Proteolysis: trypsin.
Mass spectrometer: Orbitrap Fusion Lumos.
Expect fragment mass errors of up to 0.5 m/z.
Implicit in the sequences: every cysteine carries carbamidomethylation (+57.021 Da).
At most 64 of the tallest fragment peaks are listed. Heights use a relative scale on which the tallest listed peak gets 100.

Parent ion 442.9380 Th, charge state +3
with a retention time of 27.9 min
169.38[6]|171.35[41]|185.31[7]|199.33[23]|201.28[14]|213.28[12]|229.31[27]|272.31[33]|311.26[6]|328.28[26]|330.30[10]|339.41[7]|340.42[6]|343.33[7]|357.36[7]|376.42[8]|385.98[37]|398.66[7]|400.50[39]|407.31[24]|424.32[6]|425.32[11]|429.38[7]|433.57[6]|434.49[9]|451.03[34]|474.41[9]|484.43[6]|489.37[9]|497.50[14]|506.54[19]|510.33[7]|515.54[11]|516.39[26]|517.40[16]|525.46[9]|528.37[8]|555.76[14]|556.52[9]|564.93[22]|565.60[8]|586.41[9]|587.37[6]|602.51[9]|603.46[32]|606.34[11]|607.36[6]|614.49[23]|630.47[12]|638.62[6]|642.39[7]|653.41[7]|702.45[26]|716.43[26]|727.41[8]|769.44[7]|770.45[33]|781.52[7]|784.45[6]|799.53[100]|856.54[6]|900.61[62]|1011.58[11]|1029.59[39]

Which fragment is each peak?
376.42: y3 +TKK | 489.37: y4 +L | 603.46: y5 +N | 702.45: y6 +V | 799.53: y7 +P | 400.50: y7++ | 900.61: y8 +T | 451.03: y8++ | 1029.59: y9 +E | 515.54: y9++ | 564.93: y10++ +V | 614.49: y11++ +V | 528.37: b5 | 586.41: y5-NH3 | 781.52: y7-H2O | 1011.58: y9-H2O | 506.54: y9-H2O++ | 510.33: b5-H2O

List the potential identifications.
VVVETPVNLTKK (firm)

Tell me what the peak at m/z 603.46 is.
m/z 603.46 corresponds to y5, i.e. the last 5 residues (NLTKK), charge 1+.

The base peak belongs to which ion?
m/z 799.53, ion y7, the last 7 residues (PVNLTKK), charge 1+.

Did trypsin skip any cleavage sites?
Uncut after K11; total 1.